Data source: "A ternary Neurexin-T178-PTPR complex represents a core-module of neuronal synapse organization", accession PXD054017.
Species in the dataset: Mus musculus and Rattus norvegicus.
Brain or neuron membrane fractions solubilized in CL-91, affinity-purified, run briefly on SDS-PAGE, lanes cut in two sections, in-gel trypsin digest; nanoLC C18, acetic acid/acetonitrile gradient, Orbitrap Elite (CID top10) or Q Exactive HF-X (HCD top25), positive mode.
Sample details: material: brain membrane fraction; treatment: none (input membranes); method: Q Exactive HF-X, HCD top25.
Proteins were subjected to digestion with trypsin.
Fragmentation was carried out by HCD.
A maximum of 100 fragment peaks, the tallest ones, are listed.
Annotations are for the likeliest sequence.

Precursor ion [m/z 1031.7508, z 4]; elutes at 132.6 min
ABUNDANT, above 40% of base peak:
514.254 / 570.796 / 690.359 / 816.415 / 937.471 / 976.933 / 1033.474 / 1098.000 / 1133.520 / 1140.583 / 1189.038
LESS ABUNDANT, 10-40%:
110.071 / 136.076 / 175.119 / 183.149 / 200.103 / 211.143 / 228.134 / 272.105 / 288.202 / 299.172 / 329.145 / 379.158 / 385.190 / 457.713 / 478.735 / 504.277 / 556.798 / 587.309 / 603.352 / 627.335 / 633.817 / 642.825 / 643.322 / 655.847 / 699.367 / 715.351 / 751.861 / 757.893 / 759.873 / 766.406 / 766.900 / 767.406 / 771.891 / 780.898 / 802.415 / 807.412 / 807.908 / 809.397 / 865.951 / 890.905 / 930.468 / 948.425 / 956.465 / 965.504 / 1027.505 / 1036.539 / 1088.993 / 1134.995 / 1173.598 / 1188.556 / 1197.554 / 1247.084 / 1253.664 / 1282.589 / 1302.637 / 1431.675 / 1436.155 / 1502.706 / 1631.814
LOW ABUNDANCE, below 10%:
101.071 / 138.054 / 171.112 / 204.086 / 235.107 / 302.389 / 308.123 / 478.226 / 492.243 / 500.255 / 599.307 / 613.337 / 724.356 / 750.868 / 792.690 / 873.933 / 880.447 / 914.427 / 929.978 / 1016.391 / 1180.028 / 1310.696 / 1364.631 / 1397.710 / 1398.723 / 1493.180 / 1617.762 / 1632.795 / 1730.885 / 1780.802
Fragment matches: [(175.12, "y1"), (288.20, "y2"), (504.28, "y4"), (603.35, "y5"), (766.41, "y6"), (880.45, "y7"), (937.47, "y8"), (1036.54, "y9"), (1173.60, "y10"), (587.31, "y10(2+)"), (1302.64, "y11"), (1431.68, "y12"), (1502.71, "y13"), (751.86, "y13(2+)"), (1617.76, "y14"), (1780.80, "y15"), (890.91, "y15(2+)"), (948.43, "y16(2+)"), (976.93, "y17(2+)"), (1033.47, "y18(2+)"), (1098.00, "y19(2+)"), (1133.52, "y20(2+)"), (1197.55, "y21(2+)"), (1247.08, "y22(2+)"), (1282.59, "y23(2+)"), (1436.16, "y26(2+)"), (211.14, "b2"), (385.19, "b3"), (956.47, "b8"), (478.74, "b8(2+)"), (1027.51, "b9"), (514.25, "b9(2+)"), (1140.58, "b10"), (570.80, "b10(2+)"), (1253.66, "b11"), (627.34, "b11(2+)"), (1310.70, "b12"), (655.85, "b12(2+)"), (1397.71, "b13"), (699.37, "b13(2+)"), (780.90, "b14(2+)"), (1631.81, "b15"), (816.42, "b15(2+)"), (1730.89, "b16"), (865.95, "b16(2+)"), (929.98, "b17(2+)"), (965.50, "b18(2+)"), (642.83, "y11-H2O(2+)"), (643.32, "y11-NH3(2+)"), (1088.99, "y19-H2O(2+)"), (1188.56, "y21-H2O(2+)"), (1189.04, "y21-NH3(2+)"), (690.36, "b13-H2O(2+)"), (771.89, "b14-H2O(2+)"), (807.41, "b15-H2O(2+)"), (183.15, "a2"), (171.11, "int(LG)"), (200.10, "int(QA)"), (228.13, "int(VQ)"), (235.11, "int(SF)"), (272.11, "int(PC[Propionamide])"), (299.17, "int(AVQ)"), (308.12, "int(GSY)"), (329.15, "int(QAE)"), (379.16, "int(GSYA)"), (101.07, "imm Q"), (110.07, "imm H"), (136.08, "imm Y"), (807.91, "b15-H2O(2+) isotope"), (930.47, "b17(2+) isotope"), (1398.72, "b13 isotope"), (1632.80, "b15 isotope")]
Possible peptides:
1. LPC[Propionamide]SFVTHALLGSYAVQAELGDYDAEEHVGNYVSELR: 85%
Elemental formula: C183H275N47O60S
Calculated mass: 4122.9633 Da
Error: +2.6 ppm
Explained intensity: 84%
Precursor neutral mass: 4122.974 Da
Order not fixed by the main ion series: L1-P2, S4-H8, S34-E35